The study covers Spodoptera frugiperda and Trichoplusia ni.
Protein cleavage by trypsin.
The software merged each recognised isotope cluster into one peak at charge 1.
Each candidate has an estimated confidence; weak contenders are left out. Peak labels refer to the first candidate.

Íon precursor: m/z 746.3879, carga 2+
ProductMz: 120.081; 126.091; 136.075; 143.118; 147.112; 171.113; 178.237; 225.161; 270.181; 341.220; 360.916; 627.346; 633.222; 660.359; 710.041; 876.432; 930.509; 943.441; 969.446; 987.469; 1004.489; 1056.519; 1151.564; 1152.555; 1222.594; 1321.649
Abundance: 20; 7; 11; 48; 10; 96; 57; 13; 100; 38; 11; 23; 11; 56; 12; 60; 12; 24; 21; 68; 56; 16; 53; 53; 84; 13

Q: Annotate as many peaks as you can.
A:
120.081 → immonium F
143.118 → a2
147.112 → y1
171.113 → b2
270.181 → b3
341.220 → b4
660.359 → y6
876.432 → y8
987.469 → y9-17
1004.489 → y9
1151.564 → y10
1222.594 → y11
1321.649 → y12

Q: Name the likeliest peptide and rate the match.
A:
1) AVVAFQESPDTLSK, probability 99%

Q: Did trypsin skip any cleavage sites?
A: None present.

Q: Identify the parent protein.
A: Exportin-7-B isoform X1 (LOC113505558, A0A7E5WTJ2, Trichoplusia ni), residues 32 to 45.